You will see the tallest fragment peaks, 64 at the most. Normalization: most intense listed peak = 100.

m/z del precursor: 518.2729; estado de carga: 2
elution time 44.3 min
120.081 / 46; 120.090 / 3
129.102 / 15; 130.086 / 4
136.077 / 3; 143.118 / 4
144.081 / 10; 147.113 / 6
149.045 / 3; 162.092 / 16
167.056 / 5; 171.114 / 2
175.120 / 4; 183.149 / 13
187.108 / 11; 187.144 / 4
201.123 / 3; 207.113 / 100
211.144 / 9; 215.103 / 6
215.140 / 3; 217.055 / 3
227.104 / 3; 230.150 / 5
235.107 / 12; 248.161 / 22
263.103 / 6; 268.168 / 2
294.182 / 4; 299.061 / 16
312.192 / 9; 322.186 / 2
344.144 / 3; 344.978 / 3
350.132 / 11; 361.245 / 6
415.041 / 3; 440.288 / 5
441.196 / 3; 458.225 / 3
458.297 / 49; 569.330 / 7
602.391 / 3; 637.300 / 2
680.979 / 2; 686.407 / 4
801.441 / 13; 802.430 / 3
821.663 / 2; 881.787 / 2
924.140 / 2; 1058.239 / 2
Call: SFDVEPLTK (prob. 99%)
Mods: none
Calculated monoisotopic mass: 1034.5284 Da
Precursor error: +2.7 ppm
Intensity explained: 78%
Bonds covered: 6 of 8
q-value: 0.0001
Measured neutral mass: 1034.531 Da
Termini: one end was not made by the enzyme
Order not shown by the fragments: S1-F2, V4-E5
Matched peaks:
120.081 / 46 imm F; 120.090 / 3 unknown
129.102 / 15 y1-H2O; 130.086 / 4 y1-NH3
136.077 / 3 unknown; 143.118 / 4 unknown
144.081 / 10 unknown; 147.113 / 6 y1
149.045 / 3 unknown; 162.092 / 16 unknown
167.056 / 5 unknown; 171.114 / 2 unknown
175.120 / 4 unknown; 183.149 / 13 internal-PL-CO
187.108 / 11 internal-DV-CO; 187.144 / 4 internal-LT-CO
201.123 / 3 unknown; 207.113 / 100 a2
211.144 / 9 internal-PL; 215.103 / 6 internal-DV
215.140 / 3 internal-LT; 217.055 / 3 unknown
227.104 / 3 internal-EP; 230.150 / 5 y2-H2O
235.107 / 12 b2; 248.161 / 22 y2
263.103 / 6 internal-FD; 268.168 / 2 unknown
294.182 / 4 internal-PLT-H2O; 299.061 / 16 unknown
312.192 / 9 internal-PLT; 322.186 / 2 unknown
344.144 / 3 internal-DVE; 344.978 / 3 unknown
350.132 / 11 b3; 361.245 / 6 y3
415.041 / 3 unknown; 440.288 / 5 y4-H2O
441.196 / 3 internal-DVEP; 458.225 / 3 unknown
458.297 / 49 y4; 569.330 / 7 y5-H2O
602.391 / 3 unknown; 637.300 / 2 unknown
680.979 / 2 unknown; 686.407 / 4 y6
801.441 / 13 y7; 802.430 / 3 unknown
821.663 / 2 unknown; 881.787 / 2 unknown
924.140 / 2 unknown; 1058.239 / 2 unknown

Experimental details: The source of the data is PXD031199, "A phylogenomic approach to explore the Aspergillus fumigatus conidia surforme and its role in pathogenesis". Sample conditions: material: conidial surface peptides (trypsin shaving); medium: potato dextrose agar. Protease: trypsin. The data come from Q Exactive HF.